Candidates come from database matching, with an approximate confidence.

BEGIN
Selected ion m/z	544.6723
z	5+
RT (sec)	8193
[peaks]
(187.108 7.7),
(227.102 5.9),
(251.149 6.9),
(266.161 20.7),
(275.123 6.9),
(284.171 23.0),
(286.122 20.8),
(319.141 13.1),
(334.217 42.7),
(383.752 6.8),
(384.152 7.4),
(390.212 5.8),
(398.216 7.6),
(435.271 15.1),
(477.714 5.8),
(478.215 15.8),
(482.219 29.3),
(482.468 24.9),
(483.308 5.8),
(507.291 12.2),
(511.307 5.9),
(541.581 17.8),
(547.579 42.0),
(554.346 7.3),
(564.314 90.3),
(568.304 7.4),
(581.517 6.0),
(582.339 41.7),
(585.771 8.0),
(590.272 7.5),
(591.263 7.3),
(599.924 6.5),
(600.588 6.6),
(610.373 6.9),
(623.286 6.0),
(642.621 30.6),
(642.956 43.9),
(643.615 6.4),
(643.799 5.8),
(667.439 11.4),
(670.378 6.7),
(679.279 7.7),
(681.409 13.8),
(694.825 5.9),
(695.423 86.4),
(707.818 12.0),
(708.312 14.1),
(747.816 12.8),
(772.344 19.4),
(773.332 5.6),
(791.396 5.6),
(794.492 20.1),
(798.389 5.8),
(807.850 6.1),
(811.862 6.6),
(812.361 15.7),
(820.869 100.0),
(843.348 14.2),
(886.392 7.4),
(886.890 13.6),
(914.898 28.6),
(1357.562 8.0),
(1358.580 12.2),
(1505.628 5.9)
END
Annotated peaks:
mz,ion
227.102,int PE
251.149,int LH
266.161,y2-H2O
275.123,int HH
284.171,y2
286.122,int PGM
398.216,int LHF
435.271,b4
547.579,y13+++
554.346,a5
568.304,y4
582.339,b5
591.263,y14+++
642.621,y16+++
642.956,y16+++ iso1
695.423,b6
707.818,y11++
772.344,y12++
794.492,b7
798.389,y6
811.862,y13-H2O++
812.361,y13-NH3++
820.869,y13++
886.392,y14++
886.890,y14++ iso1
914.898,y15++
Top hit: AILHFIVPGMPEESREDTEFHHK - almost certain, 99%
Mods: none | Theoretical neutral mass: 2718.3224 Da | Error: +1.0 ppm | Share of listed intensity explained: 56% | Source protein: Leucine-rich repeat serine/threonine-protein kinase 2 (LRRK2, Q5S007) | Residues: 507-529 | Protein's organism: Homo sapiens | Precursor neutral mass: 2718.325 Da

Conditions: Taxon: Homo sapiens. Sample conditions: material: peripheral blood mononuclear cell nuclear extract; treatment: none (nuclear proteome); extract: nuclear extract, FASP digest; method: label-free, SAX fractionation; fraction: SAX pH 5. Peptides were generated by digestion with trypsin. Fragmentation by HCD.